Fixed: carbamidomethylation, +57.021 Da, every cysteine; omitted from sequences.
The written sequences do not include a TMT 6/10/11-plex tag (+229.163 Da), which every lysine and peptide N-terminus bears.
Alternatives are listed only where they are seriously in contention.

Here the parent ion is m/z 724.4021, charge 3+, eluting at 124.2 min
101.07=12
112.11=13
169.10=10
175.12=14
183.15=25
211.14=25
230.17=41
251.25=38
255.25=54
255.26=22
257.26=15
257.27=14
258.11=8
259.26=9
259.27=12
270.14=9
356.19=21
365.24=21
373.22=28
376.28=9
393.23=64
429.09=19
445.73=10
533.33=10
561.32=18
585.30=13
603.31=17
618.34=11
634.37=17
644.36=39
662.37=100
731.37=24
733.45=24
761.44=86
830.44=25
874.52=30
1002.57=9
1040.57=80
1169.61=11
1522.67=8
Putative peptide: YPATVIQEPLVQTEPTR - confident
Modifications: only the fixed ones | Calculated monoisotopic mass: 2170.1837 Da | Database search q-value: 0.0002 | Order taken from the database: P2-A3, P9-L10, T13-E14, P15-T16
Labelled peaks:
- immonium Q, 101.07
- int(PA), 169.10
- y_1, 175.12
- int(PL-CO), 183.15
- int(PL), 211.14
- tag ion, 230.17
- int(QE), 258.11
- int(PAT), 270.14
- y_3-NH3, 356.19
- a_1, 365.24
- y_3, 373.22
- b_1, 393.23
- a_3, 533.33
- b_3, 561.32
- y_5-H2O, 585.30
- y_5, 603.31
- a_4, 634.37
- b_4-H2O, 644.36
- b_4, 662.37
- y_6, 731.37
- a_5, 733.45
- b_5, 761.44
- y_7, 830.44
- b_6, 874.52
- b_7, 1002.57
- y_9, 1040.57
- y_10, 1169.61

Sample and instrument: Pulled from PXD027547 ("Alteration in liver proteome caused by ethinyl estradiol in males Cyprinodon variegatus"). The biological source of the sample is Cyprinodon variegatus. The sample: run type: fraction series; material: liver; sex: male; TMT mix: 5 ethinyl estradiol 100 ng/L pools and 5 solvent control (DMSO) pools; time: 7 days exposure. The digest was prepared with trypsin. MS/MS acquired on LTQ Orbitrap Elite.